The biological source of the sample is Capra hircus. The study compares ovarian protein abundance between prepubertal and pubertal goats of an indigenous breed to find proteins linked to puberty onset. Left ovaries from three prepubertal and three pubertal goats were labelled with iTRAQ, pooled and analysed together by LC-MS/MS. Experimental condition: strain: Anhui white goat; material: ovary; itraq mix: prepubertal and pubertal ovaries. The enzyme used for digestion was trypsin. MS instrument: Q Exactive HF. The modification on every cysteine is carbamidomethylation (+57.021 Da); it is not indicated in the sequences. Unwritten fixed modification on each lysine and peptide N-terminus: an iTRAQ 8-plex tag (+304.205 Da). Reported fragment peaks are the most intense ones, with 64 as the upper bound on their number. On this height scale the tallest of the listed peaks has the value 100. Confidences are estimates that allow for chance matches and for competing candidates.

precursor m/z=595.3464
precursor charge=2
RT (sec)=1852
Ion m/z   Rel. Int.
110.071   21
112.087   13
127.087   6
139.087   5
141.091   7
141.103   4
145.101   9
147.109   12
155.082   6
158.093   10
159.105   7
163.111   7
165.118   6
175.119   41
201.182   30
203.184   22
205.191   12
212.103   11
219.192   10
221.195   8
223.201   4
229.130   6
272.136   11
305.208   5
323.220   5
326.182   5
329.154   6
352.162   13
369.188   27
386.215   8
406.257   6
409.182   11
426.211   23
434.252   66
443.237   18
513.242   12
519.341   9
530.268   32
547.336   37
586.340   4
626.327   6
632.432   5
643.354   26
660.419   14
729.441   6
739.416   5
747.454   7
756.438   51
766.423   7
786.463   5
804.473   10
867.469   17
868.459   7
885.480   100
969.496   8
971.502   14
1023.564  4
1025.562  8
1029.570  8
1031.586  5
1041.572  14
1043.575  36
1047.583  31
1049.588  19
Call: ELLSGPNR
Chance of being right: 99%
Mods: only the fixed ones
Elemental formula: C44[13C]7H88N15[15N]O16
Precursor mass error: +1.1 ppm
Explained intensity: 49%
Fragment ions: b1 (434.25), y7 (756.44), y1 (175.12), b2 (547.34), y5 (530.27), y3-NH3 (369.19), y6 (643.35), y4-NH3 (426.21), y4 (443.24), b3 (660.42), R-NH3 immonium (112.09), y5-NH3 (513.24), internal PN (212.10), y2-NH3 (272.14), y1-NH3 (158.09), b5 (804.47), a2 (519.34), y3 (386.22), b4 (747.45), a1 (406.26), b4-H2O (729.44), internal GP-CO (127.09), internal GP (155.08), y6-NH3 (626.33), b5-H2O (786.46), y7-NH3 (739.42), a3 (632.43), precursor-H2O 2+ (586.34)